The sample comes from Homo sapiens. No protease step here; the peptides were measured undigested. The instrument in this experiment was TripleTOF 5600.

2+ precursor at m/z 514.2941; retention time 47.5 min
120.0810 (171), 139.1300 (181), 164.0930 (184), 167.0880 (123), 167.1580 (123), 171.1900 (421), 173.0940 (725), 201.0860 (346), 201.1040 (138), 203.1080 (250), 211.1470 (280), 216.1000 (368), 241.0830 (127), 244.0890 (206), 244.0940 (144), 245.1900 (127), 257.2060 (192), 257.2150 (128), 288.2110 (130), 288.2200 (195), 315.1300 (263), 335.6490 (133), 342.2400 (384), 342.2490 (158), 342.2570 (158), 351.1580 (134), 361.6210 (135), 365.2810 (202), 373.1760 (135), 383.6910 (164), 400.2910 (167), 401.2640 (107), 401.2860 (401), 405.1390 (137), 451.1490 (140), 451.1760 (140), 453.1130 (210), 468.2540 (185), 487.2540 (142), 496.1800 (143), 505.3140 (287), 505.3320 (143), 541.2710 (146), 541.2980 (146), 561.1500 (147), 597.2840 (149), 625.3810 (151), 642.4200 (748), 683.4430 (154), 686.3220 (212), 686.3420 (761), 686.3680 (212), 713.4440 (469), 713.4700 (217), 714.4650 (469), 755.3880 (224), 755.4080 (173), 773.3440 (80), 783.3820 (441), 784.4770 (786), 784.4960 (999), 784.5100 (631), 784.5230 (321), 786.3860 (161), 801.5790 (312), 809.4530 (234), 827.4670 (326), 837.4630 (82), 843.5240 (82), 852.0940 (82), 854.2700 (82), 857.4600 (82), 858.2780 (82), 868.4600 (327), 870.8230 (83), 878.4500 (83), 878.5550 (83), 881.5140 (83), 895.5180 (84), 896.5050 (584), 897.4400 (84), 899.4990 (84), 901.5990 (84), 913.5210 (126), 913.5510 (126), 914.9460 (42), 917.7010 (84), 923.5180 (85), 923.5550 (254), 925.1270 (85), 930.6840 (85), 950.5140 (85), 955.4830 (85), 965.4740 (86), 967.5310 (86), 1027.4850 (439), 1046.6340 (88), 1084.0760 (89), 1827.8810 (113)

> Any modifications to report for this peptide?
No modifications to list.

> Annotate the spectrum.
ion	m/z
y3 +LRL	401.2860
y5 +QI	642.4200
y6 +A	713.4700
y7 +A	784.5100
y8 +E	913.5510
b2 +NE	244.0940
b3 +A	315.1300
b8	896.5050
a2	216.1000

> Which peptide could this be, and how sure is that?
1. NEAAQILRL | high

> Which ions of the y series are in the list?
y3, y5, y6, y7 and y8.

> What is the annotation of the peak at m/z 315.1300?
m/z 315.1300 represents b3, namely the first 3 residues (NEA), charge 1+.

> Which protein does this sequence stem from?
RNA transcription, translation and transport factor protein (RTRAF, Q9Y224), residues 198 to 206.

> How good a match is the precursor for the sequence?
Error -8.3 ppm vs. calculated m/z 514.2984.